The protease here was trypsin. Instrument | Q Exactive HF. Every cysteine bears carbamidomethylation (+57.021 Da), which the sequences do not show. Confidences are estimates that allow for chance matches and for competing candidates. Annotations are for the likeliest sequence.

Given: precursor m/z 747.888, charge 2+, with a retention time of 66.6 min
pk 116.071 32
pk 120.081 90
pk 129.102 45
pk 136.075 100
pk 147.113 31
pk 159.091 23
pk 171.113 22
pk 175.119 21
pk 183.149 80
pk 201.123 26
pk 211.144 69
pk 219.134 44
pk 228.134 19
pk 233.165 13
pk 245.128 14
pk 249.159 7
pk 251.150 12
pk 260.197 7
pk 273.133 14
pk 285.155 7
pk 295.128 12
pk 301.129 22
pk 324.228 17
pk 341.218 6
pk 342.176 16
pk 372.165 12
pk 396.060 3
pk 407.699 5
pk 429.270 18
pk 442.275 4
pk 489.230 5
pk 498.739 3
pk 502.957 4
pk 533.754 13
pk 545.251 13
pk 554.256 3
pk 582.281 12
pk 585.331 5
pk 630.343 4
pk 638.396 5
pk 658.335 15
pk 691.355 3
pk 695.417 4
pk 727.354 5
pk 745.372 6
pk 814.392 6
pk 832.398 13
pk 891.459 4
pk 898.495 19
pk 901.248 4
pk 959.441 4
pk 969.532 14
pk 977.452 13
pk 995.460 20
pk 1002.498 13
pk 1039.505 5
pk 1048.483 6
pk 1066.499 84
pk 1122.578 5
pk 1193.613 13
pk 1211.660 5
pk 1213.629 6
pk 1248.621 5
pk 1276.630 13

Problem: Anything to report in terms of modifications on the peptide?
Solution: Yes, the following: oxidation on M4.

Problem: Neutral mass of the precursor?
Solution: Computed: 1493.761 Da. Method: (m/z − 1.00728) × 2.

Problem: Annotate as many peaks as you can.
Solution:
219.134 y2 +IS
429.270 y4 +PI
251.150 b2 +IH
545.251 b4 +FM(ox)
658.335 b5 +L
745.372 b6 +S
832.398 b7 +S
995.460 b8 +Y
1066.499 b9 +A
533.754 b9^2
582.281 b10^2 +P
1276.630 b11 +I
201.123 y2-H2O
727.354 b6-H2O
814.392 b7-H2O
407.699 b7-H2O^2
977.452 b8-H2O
489.230 b8-H2O^2
1002.498 b9-CH4SO
1048.483 b9-H2O
630.343 a5
183.149 internal PI-CO
211.144 internal PI
324.228 internal PII
120.081 immonium F
136.075 immonium Y

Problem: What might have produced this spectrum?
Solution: IHFM(ox)LSSYAPIIS
Est. probability: 0.99

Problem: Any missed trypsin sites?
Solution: No site was missed.

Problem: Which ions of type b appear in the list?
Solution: b2, b4, b5, b6, b7, b8, b9, b10 and b11.

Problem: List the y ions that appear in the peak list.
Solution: y2 and y4.

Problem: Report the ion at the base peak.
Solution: Peak m/z 136.075 -> immonium Y: the immonium ion of tyrosine.